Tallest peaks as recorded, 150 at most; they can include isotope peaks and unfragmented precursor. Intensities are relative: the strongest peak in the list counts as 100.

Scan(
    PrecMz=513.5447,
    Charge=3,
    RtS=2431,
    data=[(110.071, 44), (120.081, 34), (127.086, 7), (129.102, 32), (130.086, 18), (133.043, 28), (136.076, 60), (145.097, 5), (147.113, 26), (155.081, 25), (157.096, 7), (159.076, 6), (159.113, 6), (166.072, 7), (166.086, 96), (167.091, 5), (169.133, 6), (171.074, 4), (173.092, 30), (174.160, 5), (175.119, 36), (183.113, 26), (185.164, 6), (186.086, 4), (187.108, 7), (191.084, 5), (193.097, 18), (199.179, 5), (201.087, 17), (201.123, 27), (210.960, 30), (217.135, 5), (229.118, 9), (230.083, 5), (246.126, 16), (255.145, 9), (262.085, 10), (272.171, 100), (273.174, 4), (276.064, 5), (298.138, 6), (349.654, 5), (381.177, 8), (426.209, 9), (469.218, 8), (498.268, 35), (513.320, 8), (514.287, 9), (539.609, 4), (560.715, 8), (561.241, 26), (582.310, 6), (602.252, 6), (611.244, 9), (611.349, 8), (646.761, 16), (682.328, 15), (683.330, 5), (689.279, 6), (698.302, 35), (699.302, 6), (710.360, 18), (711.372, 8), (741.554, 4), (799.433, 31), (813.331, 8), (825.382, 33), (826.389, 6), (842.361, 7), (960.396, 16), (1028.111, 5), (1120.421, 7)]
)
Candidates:
- VM[Oxidation]ATC[Carbamidomethyl]FDHC[Carbamidomethyl]EPR (prob. 0.99)
Mods: oxidation on M2, carbamidomethylation on C5 and carbamidomethylation on C9
Formula: C62H95N19O21S3
Error: +0.7 ppm
Share of listed intensity explained: 36%
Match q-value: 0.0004
Observed mass: 1537.612 Da
Order not shown by the fragments: V1-M2, C9-E10
What each peak is: 272.171 (y2) | 110.071 (imm(H)) | 175.119 (y1) | 698.302 (y5) | 120.081 (imm(F)) | 133.043 (imm(C(cam))) | 183.113 (b2-CH4SO) | 561.241 (y4) | 960.396 (y7) | 646.761 (y10²⁺) | 611.244 (y9²⁺) | 255.145 (y2-NH3) | 813.331 (y6) | 560.715 (y8²⁺) | 1120.421 (y8) | 699.302 (y5 isotope) | 349.654 (y5²⁺) | 273.174 (y2 isotope)

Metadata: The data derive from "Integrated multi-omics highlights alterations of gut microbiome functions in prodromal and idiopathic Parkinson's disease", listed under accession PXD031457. Multi-omics study (metagenomics, metatranscriptomics, metabolomics and metaproteomics) of fecal microbiomes from people with Parkinson's disease, people with idiopathic REM sleep behaviour disorder (a prodrome of Parkinson's disease) and healthy controls. These runs are label-free metaproteomics of stool samples, aimed at functional differences of the gut microbiome between the groups. Conditions of this sample: organism: human gut metagenome; material: feces. Proteolysis: trypsin. Run on Q Exactive HF.